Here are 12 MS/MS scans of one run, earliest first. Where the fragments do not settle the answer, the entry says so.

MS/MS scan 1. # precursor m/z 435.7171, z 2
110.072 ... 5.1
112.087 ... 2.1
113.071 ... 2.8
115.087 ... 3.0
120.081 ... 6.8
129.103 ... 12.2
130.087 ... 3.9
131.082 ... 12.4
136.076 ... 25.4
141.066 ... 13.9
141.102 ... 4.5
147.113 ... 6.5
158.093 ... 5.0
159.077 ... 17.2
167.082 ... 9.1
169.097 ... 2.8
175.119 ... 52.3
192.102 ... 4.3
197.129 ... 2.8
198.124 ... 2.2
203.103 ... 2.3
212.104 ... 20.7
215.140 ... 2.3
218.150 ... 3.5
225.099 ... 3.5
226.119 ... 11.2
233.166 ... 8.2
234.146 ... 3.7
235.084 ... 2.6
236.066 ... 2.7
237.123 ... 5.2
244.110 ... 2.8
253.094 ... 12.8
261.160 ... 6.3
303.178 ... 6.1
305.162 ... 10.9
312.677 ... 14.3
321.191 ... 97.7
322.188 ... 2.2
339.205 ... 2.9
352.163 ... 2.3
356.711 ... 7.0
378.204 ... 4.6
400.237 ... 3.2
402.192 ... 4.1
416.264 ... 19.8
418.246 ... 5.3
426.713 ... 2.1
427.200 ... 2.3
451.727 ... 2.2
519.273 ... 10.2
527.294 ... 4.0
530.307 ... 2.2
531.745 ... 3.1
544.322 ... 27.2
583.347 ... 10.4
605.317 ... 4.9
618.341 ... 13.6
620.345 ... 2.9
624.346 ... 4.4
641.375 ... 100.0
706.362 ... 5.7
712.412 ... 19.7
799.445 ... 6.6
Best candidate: YTEEISK isolated at M+1 (70%)
Peaks accounted for: 136.076 [Imm-Y] | 129.103 [y1-H2O] | 147.113 [y1] | 706.362 [y6] | 237.123 [a2] | 605.317 [y5] | 130.087 [y1-NH3] | 234.146 [y2]

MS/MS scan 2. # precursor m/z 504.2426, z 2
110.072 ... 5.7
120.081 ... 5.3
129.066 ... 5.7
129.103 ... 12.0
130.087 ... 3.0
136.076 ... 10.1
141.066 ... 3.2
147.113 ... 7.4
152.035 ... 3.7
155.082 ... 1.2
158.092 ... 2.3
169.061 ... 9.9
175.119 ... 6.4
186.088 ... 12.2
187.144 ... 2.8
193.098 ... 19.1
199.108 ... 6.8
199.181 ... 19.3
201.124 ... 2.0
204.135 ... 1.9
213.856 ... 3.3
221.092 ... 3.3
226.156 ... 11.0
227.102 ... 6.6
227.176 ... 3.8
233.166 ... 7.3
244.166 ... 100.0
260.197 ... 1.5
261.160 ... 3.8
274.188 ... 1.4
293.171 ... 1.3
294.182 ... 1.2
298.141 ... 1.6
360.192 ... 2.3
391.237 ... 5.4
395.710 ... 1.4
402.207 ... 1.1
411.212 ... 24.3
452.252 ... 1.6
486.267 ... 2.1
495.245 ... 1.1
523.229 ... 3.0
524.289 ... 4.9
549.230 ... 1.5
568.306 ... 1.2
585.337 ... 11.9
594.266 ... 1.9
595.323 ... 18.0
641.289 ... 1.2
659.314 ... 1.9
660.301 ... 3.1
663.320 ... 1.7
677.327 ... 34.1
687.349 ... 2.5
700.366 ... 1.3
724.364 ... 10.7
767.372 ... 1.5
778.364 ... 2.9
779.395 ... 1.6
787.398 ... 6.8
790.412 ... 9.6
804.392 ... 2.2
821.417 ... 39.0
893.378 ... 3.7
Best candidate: GYSDPNNLK (80%)
Peaks accounted for: 193.098 [a2] | 129.103 [y1-H2O] | 585.337 [y5] | 136.076 [Imm-Y] | 147.113 [y1] | 787.398 [y7] | 221.092 [b2] | 130.087 [y1-NH3] | 260.197 [y2] | 700.366 [y6] | 293.171 [y5(2+)] | 568.306 [y5-NH3] | 495.245 [prec-H2O(2+)]

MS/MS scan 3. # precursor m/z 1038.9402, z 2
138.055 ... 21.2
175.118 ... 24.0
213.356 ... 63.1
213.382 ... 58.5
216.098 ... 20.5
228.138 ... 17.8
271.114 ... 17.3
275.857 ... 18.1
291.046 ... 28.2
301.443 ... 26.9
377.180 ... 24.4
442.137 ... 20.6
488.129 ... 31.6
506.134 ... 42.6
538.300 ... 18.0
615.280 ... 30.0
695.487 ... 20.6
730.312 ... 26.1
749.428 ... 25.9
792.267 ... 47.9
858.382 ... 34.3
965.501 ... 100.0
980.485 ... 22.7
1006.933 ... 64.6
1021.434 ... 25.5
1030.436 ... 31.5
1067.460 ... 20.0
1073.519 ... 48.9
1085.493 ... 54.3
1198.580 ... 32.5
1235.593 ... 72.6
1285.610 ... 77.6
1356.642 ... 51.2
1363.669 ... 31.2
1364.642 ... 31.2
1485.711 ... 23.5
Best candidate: C[+39.9949]M[+15.9949]SQSQASLNLQDTHSDR (90%)
Modified residues: cyclised carbamidomethylation on C1 and oxidation on M2; Precursor error: +1.0 ppm
Peaks accounted for: 1285.610 [y11] | 1006.933 [prec-CH4SO(2+)] | 1085.493 [y9] | 1356.642 [y12] | 792.267 [b7] | 506.134 [b4] | 858.382 [y7] | 1198.580 [y10] | 488.129 [b4-H2O] | 1030.436 [prec-NH3(2+)] | 615.280 [y5] | 291.046 [b2] | 730.312 [y6] | 377.180 [y3] | 175.118 [y1] | 442.137 [b4-CH4SO] | 216.098 [internal SQ]

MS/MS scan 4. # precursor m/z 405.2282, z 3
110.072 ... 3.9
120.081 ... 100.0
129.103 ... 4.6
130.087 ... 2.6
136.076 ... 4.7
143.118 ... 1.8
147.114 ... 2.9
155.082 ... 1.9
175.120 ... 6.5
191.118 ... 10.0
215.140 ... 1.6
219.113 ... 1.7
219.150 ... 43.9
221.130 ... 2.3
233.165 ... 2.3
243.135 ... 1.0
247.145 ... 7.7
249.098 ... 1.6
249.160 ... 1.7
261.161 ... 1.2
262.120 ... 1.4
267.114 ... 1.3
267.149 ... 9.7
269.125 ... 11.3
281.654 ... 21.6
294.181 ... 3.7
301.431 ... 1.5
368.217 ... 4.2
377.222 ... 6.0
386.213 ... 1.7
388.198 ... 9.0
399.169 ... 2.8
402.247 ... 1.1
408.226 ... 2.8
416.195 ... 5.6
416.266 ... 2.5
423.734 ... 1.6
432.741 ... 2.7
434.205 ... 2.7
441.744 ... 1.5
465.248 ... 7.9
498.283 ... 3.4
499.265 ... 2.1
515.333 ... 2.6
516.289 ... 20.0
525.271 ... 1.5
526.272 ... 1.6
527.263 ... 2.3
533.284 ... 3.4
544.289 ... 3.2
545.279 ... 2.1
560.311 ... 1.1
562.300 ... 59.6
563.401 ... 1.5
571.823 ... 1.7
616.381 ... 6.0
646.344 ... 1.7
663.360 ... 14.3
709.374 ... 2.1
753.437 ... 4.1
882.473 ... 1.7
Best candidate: AFIEHTVLQR (98%)
Modified residues: none; Precursor error: +1.0 ppm
Peaks accounted for: 120.081 [Imm-F] | 191.118 [a2] | 175.120 [y1] | 616.381 [y5] | 377.222 [y6(2+)] | 368.217 [y6-H2O(2+)] | 753.437 [y6] | 110.072 [Imm-H] | 498.283 [y8(2+)] | 432.741 [y7-H2O(2+)] | 515.333 [y4] | 416.266 [y3] | 527.263 [internal FIEH] | 219.113 [b2] | 882.473 [y7] | 571.823 [y9(2+)] | 441.744 [y7(2+)]

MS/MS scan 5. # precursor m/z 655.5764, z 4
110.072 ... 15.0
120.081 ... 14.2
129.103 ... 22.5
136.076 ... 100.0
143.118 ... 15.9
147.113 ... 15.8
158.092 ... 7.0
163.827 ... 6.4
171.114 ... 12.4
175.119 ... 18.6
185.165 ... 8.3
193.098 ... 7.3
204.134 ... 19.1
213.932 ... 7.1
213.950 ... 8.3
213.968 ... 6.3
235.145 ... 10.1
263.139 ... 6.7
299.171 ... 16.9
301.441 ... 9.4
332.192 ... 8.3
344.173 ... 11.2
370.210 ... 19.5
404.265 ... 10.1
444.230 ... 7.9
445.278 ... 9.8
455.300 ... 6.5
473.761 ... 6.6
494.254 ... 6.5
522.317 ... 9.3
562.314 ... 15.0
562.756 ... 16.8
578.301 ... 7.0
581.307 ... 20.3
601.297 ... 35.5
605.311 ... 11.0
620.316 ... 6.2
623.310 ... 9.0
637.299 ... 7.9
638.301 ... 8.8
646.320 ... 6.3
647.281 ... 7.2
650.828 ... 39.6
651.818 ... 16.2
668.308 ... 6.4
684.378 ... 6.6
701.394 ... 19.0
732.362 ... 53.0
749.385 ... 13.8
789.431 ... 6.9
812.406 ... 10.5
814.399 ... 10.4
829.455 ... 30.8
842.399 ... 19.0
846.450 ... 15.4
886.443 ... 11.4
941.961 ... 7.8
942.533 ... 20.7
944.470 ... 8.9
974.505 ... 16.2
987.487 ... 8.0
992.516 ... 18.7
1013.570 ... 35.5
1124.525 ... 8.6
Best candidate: ETGVHVIAGAGYYVDVTHSEETRK isolated at M+1 (99%)
Modified residues: none
Peaks accounted for: 136.076 [Imm-Y] | 732.362 [y12(2+)] | 650.828 [y11(2+)] | 601.297 [y10(2+)] | 129.103 [y1-H2O] | 842.399 [y14(2+)] | 992.516 [b11] | 974.505 [b11-H2O] | 147.113 [y1] | 846.450 [b9-H2O] | 110.072 [Imm-H] | 749.385 [y6] | 886.443 [y7] | 605.311 [b6-H2O] | 404.265 [y3] | 235.145 [internal YV-CO] | 623.310 [b6] | 987.487 [y8] | 941.961 [y17(2+)] | 578.301 [b12(2+)] | 789.431 [b8-H2O] | 263.139 [internal YV] | 494.254 [y8(2+)]

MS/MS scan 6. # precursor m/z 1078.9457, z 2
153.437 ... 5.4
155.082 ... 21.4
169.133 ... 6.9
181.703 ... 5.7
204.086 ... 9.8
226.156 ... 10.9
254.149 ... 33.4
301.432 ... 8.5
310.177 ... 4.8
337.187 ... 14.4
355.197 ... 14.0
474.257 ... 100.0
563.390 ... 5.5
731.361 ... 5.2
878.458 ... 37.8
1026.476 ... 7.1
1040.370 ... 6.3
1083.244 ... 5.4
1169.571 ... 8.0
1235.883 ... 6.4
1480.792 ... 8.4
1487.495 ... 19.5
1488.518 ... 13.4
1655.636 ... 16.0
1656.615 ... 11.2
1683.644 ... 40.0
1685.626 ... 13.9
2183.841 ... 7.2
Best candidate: GSC[+57.0215]FC[+57.0215]YGHASEC[+57.0215]APVPGVTT (60%)
Peaks accounted for: 474.257 [y5] | 1683.644 [b15] | 254.149 [internal VPG] | 1487.495 [b13] | 1655.636 [a15] | 355.197 [internal PGVT] | 1040.370 [b9]

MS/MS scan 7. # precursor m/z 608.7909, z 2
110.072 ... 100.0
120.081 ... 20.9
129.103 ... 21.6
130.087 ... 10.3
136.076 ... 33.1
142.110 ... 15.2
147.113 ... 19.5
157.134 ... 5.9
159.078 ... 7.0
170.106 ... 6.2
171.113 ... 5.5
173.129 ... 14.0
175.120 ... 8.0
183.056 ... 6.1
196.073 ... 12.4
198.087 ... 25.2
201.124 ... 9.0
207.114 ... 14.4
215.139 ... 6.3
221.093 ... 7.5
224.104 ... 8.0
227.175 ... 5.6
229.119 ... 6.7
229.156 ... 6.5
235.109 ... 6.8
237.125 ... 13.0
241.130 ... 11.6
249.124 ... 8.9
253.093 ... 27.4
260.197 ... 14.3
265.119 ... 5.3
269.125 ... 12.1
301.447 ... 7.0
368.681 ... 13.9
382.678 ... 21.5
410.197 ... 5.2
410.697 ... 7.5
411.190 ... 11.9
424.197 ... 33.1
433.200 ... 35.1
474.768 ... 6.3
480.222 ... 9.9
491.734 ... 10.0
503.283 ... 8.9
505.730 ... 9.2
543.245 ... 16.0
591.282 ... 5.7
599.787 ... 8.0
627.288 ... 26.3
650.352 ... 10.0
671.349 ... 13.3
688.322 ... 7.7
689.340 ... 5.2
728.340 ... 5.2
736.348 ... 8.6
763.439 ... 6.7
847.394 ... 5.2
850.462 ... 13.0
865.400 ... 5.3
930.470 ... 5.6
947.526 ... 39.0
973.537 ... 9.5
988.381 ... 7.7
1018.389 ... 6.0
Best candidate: HDLNFHTYGL (98%)
Modified residues: none; Precursor error: -0.0 ppm
Peaks accounted for: 110.072 [Imm-H] | 433.200 [b7(2+)] | 136.076 [Imm-Y] | 424.197 [b7-H2O(2+)] | 253.093 [b2] | 627.288 [b5] | 382.678 [b6(2+)] | 120.081 [Imm-F] | 543.245 [b9(2+)] | 237.125 [internal TY-CO] | 480.222 [b4] | 505.730 [b8-H2O(2+)] | 201.124 [internal DL-CO] | 599.787 [prec-H2O(2+)] | 221.093 [internal YG] | 229.119 [internal DL] | 171.113 [y2-H2O] | 265.119 [internal TY] | 865.400 [b7] | 847.394 [b7-H2O]

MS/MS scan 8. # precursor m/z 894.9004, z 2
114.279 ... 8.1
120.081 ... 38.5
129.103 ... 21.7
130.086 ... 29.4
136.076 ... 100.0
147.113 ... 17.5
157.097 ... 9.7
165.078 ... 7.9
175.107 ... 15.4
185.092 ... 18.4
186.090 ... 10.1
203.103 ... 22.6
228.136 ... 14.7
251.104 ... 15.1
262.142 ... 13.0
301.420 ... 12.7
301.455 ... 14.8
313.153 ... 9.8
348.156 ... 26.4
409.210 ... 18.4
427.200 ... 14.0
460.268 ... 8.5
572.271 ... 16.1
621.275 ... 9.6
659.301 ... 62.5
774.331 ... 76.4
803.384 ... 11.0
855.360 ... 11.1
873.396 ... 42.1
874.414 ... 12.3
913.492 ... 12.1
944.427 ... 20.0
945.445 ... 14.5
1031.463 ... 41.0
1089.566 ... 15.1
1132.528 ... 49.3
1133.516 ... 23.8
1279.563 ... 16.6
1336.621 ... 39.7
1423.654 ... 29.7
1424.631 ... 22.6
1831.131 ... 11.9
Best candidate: TTYSGFTSAVN[+0.9840]SYFDK (99%)
Modified residues: deamidation on N11; Precursor error: -1.5 ppm
Peaks accounted for: 136.076 [Imm-Y] | 774.331 [y6] | 659.301 [y5] | 1132.528 [y10] | 873.396 [y7] | 1031.463 [y9] | 1336.621 [y12] | 120.081 [Imm-F] | 1423.654 [y13] | 130.086 [y1-NH3] | 348.156 [b3-H2O] | 203.103 [b2] | 129.103 [y1-H2O] | 944.427 [y8] | 185.092 [b2-H2O] | 409.210 [y3] | 147.113 [y1] | 1279.563 [y11] | 572.271 [y4] | 175.107 [a2] | 251.104 [internal YS] | 262.142 [y2]

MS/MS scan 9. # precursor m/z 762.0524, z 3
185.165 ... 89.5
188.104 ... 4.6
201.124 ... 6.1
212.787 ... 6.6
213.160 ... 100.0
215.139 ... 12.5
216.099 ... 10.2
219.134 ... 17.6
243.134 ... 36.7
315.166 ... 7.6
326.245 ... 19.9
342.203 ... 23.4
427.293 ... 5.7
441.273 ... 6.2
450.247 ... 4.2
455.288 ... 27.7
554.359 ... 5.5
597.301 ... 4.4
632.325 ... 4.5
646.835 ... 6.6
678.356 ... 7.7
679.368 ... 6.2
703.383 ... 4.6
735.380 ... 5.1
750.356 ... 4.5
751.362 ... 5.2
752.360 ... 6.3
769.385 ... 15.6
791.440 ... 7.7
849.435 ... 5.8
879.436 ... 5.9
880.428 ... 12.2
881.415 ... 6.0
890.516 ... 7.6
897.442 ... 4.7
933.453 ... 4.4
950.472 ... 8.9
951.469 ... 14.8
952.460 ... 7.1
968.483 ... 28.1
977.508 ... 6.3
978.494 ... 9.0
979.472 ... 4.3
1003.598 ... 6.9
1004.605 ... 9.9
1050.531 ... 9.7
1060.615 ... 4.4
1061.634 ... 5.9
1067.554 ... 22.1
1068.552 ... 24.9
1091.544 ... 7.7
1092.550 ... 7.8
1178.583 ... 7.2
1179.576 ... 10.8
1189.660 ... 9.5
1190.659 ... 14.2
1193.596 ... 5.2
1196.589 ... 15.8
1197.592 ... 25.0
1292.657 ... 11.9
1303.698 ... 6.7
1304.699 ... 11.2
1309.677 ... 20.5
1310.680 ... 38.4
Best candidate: VAQAHEDIINSPGASGKMILTM isolated at M+1 (60%)
Peaks accounted for: 1067.554 [b21(2+)] | 880.428 [y17-NH3(2+)] | 1092.550 [y21(2+)] | 1091.544 [b10] | 1178.583 [b11] | 977.508 [b9]

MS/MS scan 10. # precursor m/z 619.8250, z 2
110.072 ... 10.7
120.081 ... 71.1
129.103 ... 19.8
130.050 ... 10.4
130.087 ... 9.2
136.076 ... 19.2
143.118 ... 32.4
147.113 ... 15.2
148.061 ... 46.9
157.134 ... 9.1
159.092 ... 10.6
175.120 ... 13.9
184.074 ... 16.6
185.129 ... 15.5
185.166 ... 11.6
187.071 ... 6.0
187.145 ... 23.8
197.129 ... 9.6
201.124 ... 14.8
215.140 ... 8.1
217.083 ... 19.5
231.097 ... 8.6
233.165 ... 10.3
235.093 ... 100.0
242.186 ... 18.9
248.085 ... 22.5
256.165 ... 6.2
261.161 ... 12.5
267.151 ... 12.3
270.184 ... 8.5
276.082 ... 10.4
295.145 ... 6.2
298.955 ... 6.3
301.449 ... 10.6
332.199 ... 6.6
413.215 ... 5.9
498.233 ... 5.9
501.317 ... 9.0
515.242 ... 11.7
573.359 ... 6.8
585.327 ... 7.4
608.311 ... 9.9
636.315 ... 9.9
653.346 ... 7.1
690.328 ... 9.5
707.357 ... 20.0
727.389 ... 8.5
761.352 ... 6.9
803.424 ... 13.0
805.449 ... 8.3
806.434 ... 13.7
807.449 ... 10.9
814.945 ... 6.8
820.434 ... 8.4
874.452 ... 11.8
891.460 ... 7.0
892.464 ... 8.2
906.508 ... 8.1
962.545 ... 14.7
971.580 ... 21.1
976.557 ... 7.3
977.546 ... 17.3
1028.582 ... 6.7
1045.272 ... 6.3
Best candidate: FFNNLALALSE (99%)
Modified residues: none; Precursor error: +0.9 ppm
Peaks accounted for: 235.093 [y2] | 120.081 [Imm-F] | 148.061 [y1] | 707.357 [b6] | 217.083 [y2-H2O] | 267.151 [a2] | 874.452 [b8-NH3] | 130.050 [y1-H2O] | 636.315 [b5] | 690.328 [b6-NH3] | 820.434 [b7] | 585.327 [y6-H2O] | 256.165 [internal ALA] | 295.145 [b2] | 413.215 [internal NNLA]

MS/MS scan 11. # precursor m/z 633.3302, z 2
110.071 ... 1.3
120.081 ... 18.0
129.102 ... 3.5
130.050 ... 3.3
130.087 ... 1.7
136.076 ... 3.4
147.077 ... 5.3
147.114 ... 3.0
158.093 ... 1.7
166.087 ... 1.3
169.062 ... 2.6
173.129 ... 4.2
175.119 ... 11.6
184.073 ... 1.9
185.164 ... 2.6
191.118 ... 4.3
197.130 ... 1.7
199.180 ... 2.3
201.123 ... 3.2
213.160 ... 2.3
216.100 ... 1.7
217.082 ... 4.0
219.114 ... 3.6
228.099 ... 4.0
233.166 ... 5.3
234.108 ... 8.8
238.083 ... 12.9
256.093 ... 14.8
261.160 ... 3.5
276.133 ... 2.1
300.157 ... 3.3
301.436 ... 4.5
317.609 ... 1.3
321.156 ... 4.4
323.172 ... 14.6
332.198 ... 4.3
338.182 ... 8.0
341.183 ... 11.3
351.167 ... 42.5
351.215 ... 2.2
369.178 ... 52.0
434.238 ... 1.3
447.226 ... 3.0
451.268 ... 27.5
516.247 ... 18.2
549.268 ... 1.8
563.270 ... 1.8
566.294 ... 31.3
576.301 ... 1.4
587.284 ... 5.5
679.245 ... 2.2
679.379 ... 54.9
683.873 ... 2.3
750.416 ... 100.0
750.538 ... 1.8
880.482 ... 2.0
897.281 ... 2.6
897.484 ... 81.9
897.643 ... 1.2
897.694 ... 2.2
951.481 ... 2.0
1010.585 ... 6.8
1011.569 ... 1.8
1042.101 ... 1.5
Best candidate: AN[-17.0265]SLFALDLYR (70%)
Peaks accounted for: 750.416 [y6] | 897.484 [y7] | 679.379 [y5] | 369.178 [b4] | 351.167 [b4-H2O] | 566.294 [y4] | 451.268 [y3] | 516.247 [b5] | 120.081 [Imm-F] | 256.093 [b3] | 238.083 [b3-H2O] | 175.119 [y1] | 341.183 [a4] | 338.182 [y2] | 587.284 [b6] | 233.166 [internal LF-CO] | 321.156 [y2-NH3] | 191.118 [internal FA-CO] | 332.198 [internal LFA] | 173.129 [internal SL-CO] | 228.099 [a3] | 219.114 [internal FA] | 261.160 [internal LF] | 136.076 [Imm-Y] | 300.157 [internal ALD] | 201.123 [internal SL] | 447.226 [internal FALD] | 169.062 [b2] | 549.268 [y4-NH3] | 158.093 [y1-NH3] | 434.238 [y3-NH3]

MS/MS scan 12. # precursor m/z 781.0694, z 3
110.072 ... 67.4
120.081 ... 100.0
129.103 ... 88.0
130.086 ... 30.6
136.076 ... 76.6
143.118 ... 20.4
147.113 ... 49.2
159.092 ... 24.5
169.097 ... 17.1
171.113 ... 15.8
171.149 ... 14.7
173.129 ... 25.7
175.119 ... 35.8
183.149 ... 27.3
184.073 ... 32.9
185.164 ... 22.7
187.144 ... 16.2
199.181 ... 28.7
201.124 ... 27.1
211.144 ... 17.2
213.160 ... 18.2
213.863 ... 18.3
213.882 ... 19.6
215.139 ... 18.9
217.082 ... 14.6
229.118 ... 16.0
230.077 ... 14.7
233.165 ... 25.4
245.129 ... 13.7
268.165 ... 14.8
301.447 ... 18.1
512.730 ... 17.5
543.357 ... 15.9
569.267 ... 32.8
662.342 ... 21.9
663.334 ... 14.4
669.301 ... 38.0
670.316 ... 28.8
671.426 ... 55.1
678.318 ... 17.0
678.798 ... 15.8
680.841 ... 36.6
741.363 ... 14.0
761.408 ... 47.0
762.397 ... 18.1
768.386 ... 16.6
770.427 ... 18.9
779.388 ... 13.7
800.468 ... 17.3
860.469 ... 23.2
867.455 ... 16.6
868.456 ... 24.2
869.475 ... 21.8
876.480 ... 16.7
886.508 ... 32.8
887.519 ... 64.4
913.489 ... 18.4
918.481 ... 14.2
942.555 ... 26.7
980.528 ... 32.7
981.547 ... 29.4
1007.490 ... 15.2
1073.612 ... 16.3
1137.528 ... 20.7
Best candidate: LPAVFMHALPGAQ[+0.9840]M[+15.9949]VVADLSEK (55%); or LPAVFMHALPGAQM[+15.9949]VVADLSEK isolated at M+1 (10%); or LPAVFMHALP[+15.9949]GAQMVVADLSEK isolated at M+1 (5%)
Peaks accounted for, taking the likeliest candidate: 120.081 [Imm-F] | 129.103 [y1-H2O] | 110.072 [Imm-H] | 147.113 [y1] | 761.408 [y7] | 980.528 [b9] | 130.086 [y1-NH3] | 183.149 [a2] | 860.469 [y8] | 662.342 [y6] | 211.144 [b2] | 867.455 [b8] | 1007.490 [y9] | 268.165 [internal PAV] | 741.363 [b14(2+)]

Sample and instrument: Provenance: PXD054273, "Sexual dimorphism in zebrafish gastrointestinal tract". The sample under study is from Danio rerio. Sample details: material: gastrointestinal tract. Digested with trypsin. These are HCD spectra acquired on Q Exactive HF.